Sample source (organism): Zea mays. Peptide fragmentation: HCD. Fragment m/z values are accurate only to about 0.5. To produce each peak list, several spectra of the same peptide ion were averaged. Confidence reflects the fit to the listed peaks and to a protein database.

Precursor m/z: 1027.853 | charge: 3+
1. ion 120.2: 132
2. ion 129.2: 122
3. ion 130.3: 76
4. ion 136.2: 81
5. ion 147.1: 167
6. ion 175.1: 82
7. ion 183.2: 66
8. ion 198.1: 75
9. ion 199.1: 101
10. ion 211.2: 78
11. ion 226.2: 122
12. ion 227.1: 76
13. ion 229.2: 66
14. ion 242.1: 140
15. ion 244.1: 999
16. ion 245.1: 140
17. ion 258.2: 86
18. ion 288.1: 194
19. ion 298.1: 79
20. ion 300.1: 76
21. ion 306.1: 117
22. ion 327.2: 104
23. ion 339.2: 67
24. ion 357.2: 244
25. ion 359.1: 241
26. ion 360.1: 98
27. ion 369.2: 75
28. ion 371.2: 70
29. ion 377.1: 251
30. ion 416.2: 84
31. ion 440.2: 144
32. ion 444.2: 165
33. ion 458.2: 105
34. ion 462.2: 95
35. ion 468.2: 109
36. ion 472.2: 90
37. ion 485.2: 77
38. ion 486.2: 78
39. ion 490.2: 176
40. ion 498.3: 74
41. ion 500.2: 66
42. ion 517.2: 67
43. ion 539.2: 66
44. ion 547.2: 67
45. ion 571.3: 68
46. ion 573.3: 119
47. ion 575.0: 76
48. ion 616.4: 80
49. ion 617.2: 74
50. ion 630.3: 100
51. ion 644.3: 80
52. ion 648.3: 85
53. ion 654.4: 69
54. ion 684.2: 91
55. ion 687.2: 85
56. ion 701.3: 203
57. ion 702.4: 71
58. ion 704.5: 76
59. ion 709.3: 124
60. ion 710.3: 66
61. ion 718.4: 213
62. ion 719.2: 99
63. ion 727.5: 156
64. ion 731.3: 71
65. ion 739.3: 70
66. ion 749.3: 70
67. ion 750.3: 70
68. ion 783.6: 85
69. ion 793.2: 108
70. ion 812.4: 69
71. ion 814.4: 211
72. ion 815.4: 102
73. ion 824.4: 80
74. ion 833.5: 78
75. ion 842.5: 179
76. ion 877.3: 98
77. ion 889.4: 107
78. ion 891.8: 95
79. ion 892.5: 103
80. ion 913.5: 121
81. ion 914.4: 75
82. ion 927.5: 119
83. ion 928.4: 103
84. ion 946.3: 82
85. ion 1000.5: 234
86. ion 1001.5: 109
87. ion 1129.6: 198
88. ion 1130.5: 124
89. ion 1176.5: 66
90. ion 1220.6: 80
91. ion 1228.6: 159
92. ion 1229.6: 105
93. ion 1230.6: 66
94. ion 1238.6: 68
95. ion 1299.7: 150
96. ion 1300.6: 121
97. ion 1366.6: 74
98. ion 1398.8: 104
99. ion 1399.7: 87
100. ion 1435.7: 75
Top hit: GFTAIGTGGDDFVQSMVVAVESVLQESIPK
How sure: secure
Alternatives: none
PTMs: none; Bond coverage: 22 of 29; Residues whose order the peaks leave open: G1-T3, G8-D10, D11-V13, M16-V17
Assignments: 147.1 y1+; 244.1 y2+; 357.2 y3+; 444.2 y4+; 573.3 y5+; 701.3 y6+; 814.4 y7+; 913.5 y8+; 1000.5 y9+; 1129.6 y10+; 1228.6 y11+; 1299.7 y12+; 1398.8 y13+; 306.1 b3+; 377.1 b4+; 490.2 b5+; 547.2 b6+; 648.3 b7+; 877.3 b10+; 1238.6 b13+; 1366.6 b14+; 727.5 b15++; 842.5 b17++; 891.8 b18++; 927.5 b19++; 226.2 y2-H2O+; 339.2 y3-H2O+; 288.1 b3-H2O+; 359.1 b4-H2O+; 472.2 b5-H2O+; 630.3 b7-H2O+; 687.2 b8-H2O+; 1220.6 b13-H2O+; 1435.7 b15-H2O+; 718.4 b15-H2O++; 833.5 b17-H2O++; 462.2 a5+; 120.2 imm F; 702.4 y6+ 13C; 815.4 y7+ 13C; 914.4 y8+ 13C; 1001.5 y9+ 13C; 1130.5 y10+ 13C; 1229.6 y11+ 13C; 1300.6 y12+ 13C; 1399.7 y13+ 13C